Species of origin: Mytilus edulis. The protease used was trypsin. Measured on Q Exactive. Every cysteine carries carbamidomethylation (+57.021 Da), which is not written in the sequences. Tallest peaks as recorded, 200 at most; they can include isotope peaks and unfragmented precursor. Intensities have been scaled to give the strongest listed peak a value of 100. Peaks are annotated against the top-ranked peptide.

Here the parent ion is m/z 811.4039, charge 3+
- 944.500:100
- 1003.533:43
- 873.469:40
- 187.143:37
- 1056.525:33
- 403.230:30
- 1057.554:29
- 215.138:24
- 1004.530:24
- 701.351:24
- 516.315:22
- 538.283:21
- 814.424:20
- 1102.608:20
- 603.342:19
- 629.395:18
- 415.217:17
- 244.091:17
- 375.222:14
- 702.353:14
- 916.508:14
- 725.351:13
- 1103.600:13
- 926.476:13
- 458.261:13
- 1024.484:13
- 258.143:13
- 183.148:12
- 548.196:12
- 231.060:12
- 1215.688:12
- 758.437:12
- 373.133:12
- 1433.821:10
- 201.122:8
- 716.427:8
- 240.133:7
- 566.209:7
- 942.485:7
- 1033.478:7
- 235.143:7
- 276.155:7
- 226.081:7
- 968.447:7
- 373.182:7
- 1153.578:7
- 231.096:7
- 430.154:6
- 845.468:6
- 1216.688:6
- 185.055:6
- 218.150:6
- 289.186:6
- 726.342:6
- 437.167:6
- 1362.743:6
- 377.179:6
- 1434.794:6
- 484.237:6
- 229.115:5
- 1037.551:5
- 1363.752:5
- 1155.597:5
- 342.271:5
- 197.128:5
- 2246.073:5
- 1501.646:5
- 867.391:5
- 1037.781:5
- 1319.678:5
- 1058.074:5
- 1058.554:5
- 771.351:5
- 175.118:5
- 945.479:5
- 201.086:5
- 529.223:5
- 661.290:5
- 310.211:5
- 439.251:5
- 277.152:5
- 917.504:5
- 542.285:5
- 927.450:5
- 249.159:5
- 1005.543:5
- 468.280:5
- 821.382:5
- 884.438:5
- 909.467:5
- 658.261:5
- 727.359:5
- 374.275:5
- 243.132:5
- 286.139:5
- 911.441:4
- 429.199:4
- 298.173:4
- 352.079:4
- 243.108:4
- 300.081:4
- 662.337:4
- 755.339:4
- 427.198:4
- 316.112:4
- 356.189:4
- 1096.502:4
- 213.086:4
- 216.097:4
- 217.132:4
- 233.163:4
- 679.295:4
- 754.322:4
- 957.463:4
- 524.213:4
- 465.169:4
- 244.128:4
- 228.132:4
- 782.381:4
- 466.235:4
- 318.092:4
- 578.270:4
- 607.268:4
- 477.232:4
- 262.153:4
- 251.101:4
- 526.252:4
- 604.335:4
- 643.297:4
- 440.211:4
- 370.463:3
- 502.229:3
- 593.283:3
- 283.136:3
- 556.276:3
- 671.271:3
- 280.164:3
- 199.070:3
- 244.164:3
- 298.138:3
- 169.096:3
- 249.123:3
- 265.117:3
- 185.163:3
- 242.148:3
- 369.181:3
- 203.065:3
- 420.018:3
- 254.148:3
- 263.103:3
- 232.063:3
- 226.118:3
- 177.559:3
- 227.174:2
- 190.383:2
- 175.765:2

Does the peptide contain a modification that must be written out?
No, there is none to report.

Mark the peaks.
276.155 = y(2); 375.222 = y(3); 538.283 = y(4); 701.351 = y(5); 814.424 = y(6); 942.485 = y(7); 1056.525 = y(8); 1155.597 = y(9); 244.091 = b(2); 373.133 = b(3); 430.154 = b(4); 529.223 = b(5); 658.261 = b(6); 771.351 = b(7); 884.438 = b(8); 258.143 = y(2)-H2O; 226.081 = b(2)-H2O; 754.322 = b(7)-NH3; 867.391 = b(8)-NH3; 968.447 = b(9)-NH3; 1096.502 = b(10)-H2O; 216.097 = a(2); 286.139 = int(EGV); 316.112 = int(EEG); 356.189 = int(NQL); 377.179 = int(YVN); 702.353 = y(5)+i

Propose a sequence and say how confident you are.
NEEGVELLTEYVNQLYYVEK - very high

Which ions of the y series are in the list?
y2, y3, y4, y5, y6, y7, y8 and y9.